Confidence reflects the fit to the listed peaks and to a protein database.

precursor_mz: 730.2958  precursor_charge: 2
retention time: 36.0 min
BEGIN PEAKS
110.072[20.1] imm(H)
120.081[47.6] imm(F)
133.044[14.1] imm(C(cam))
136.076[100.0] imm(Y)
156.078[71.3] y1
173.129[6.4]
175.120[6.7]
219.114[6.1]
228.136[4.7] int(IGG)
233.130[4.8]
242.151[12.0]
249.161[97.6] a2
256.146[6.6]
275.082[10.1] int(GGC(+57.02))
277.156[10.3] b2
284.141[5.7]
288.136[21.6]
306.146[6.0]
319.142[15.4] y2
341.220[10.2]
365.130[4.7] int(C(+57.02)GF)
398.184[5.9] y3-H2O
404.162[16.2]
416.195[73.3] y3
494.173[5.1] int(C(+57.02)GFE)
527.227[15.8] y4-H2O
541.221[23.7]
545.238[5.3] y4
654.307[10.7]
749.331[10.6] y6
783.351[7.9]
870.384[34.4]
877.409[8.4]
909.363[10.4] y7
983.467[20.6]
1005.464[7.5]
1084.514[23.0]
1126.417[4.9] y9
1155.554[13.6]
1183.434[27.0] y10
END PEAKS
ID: YIGGC(+57.02)C(+57.02)GFEPYH (confidence 99%)
Mods: carbamidomethylation on C5 and carbamidomethylation on C6; Chemical formula: C65H86N16O19S2; Backbone bonds with an ion: 8 of 11; Neutral mass: 1458.577 Da; Stretches of unproven order: Y1-I2, G4-C5, G7-F8

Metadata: This one is from Homo sapiens. Method used for fragmentation: HCD.